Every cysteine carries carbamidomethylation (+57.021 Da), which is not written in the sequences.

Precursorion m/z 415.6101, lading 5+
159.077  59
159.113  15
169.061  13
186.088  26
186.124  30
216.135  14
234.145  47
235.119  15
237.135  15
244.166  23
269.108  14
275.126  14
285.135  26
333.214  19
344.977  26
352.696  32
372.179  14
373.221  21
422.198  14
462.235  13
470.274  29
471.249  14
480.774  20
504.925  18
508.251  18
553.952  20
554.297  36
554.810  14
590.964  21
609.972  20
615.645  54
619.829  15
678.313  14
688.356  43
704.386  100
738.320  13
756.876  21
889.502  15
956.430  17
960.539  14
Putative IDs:
* ASAGQFHHMFAGKPHHVSK [99%]
Bonds covered: 12 of 18
Peaks accounted for: b(2) 159.077; internal GQ 186.088; internal GK 186.124; y(2)-H2O 216.135; y(2) 234.145; internal PH 235.119; internal HV 237.135; internal HM 269.108; internal HH 275.126; internal FH 285.135; y(3) 333.214; y(6)^2 352.696; internal PHH 372.179; internal FHH 422.198; y(4) 470.274; internal PHHV 471.249; y(9)^2 480.774; y(13)^3 504.925; y(14)^3 553.952; y(16)^3 615.645; y(11)^2 619.829; y(12)^2 688.356; y(6) 704.386; y(8) 889.502; y(9) 960.539

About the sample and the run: Organism: Arabidopsis thaliana. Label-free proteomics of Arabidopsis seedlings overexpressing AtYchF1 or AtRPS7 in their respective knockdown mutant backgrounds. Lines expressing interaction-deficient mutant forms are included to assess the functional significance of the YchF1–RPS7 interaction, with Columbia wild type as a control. Experimental condition: material: whole seedlings; time: 11 days old. Proteins were proteolysed with trypsin. The peptide ions were fragmented by HCD; the mass spectrometer was Orbitrap Fusion Lumos.